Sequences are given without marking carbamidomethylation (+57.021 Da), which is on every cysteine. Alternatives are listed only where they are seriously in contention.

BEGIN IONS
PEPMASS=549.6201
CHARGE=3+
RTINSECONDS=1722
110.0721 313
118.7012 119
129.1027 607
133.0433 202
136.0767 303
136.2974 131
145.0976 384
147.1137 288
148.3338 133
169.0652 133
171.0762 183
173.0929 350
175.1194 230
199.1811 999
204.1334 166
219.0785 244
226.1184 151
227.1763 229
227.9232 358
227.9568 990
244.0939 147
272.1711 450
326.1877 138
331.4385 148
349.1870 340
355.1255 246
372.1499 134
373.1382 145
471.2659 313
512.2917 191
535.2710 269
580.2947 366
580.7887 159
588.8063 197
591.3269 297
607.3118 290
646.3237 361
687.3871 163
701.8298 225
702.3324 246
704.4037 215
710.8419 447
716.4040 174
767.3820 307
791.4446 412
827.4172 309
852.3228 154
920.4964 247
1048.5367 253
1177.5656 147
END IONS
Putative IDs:
1. IIEDQQESLNKW[Oxidation]K (90%)
PTMs: oxidation on W12
Matched intensity: 48%
Bonds covered: 11 of 12
Precursor neutral mass: 1645.838 Da
Stretches of unproven order: N10-K11
Marked peaks:
- y1, 147.1137
- y2, 349.1870
- y4, 591.3269
- y5, 704.4037
- y6, 791.4446
- y7, 920.4964
- y8, 1048.5367
- y9²⁺, 588.8063
- y10²⁺, 646.3237
- y11²⁺, 710.8419
- y12²⁺, 767.3820
- b2, 227.1763
- y1-H2O, 129.1027
- y5-NH3, 687.3871
- y9-NH3²⁺, 580.2947
- y11-H2O²⁺, 701.8298
- y11-NH3²⁺, 702.3324
- a2, 199.1811
- internal EDQ-H2O, 355.1255
- internal DQQ, 372.1499
- internal EDQ, 373.1382

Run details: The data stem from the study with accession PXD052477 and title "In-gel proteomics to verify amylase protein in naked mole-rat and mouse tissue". The study covers Mus musculus and Heterocephalus glaber. The proteins were cleaved with trypsin. Data were collected with HCD fragmentation on Orbitrap Exploris 480.